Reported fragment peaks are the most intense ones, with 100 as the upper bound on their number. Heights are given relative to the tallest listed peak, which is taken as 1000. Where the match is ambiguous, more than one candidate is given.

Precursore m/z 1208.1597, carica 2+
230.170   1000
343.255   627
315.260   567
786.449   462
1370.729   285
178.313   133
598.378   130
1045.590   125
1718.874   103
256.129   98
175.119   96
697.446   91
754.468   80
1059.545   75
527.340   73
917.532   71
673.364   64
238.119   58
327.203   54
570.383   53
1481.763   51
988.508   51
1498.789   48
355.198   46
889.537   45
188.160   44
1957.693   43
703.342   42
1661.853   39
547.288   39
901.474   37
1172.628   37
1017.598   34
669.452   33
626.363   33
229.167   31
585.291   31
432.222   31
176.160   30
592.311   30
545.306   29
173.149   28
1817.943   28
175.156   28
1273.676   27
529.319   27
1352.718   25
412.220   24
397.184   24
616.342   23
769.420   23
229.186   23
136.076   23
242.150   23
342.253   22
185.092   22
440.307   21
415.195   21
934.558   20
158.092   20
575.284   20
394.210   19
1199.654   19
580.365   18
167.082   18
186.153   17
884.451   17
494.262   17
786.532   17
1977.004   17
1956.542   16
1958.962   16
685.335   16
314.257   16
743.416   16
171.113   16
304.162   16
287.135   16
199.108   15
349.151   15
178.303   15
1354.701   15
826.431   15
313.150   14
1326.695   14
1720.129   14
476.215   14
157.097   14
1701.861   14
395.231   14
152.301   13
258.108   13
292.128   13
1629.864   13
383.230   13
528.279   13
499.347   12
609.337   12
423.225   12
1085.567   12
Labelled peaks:
ion	m/z
y1 +R	175.119
y2 +E	304.162
y3 +Q	432.222
y4 +L	545.306
y5 +A	616.342
y6 +G	673.364
y7 +L	786.449
y8 +D	901.474
y9 +S	988.508
y10 +A	1059.545
y11 +L	1172.628
y12 +T	1273.676
y13 +P	1370.729
y14 +Q	1498.789
y15 +Y	1661.853
y16 +G	1718.874
y17 +V	1817.943
b1 +(tmt)-I	343.255
b2 +P	440.307
b3 +S	527.340
b4 +A	598.378
b5 +V	697.446
b6 +G	754.468
b7 +Y	917.532
b8 +Q	1045.590
b14	1629.864
y1-NH3	158.092
y2-NH3	287.135
y3-NH3	415.195
y4-NH3	528.279
y7-NH3	769.420
y8-NH3	884.451
y13-H2O	1352.718
y14-NH3	1481.763
y16-NH3	1701.861
b4-H2O	580.365
a1	315.260
a3	499.347
a4	570.383
a5	669.452
a7	889.537
a8	1017.598
parent-NH3^2+	1199.654
internal-VG	157.097
internal-PS-H2O	167.082
internal-AV	171.113
internal-PS	185.092
internal-PT	199.108
internal-PSA-H2O	238.119
internal-LQ	242.150
internal-PSA	256.129
internal-QE	258.108
internal-YQ	292.128
internal-GYQ	349.151
internal-PSAV	355.198
internal-PTLA	383.230
internal-PSAVG	412.220
internal-PSAVGY	575.284
internal-PTLASD	585.291
immonium Y	136.076
whole tag	230.170
Suggested sequence: (tmt)-IPSAVGYQPTLASDLGALQER (0.99)
Modified residues: a TMT 6/10/11-plex tag on the N-terminus | Theoretical neutral mass: 2414.3008 Da | Mass error: +1.7 ppm | Order not shown by the fragments: none

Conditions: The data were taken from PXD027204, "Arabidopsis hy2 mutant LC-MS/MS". Organism of origin: Arabidopsis thaliana. Conditions of this sample: strain: Col-4; material: seedlings; genotype: wild type; medium: half-strength Murashige and Skoog, 1% sucrose, agar; fraction: 5. Protein digestion was performed with trypsin. Spectra from Orbitrap Fusion Lumos, fragmentation method HCD.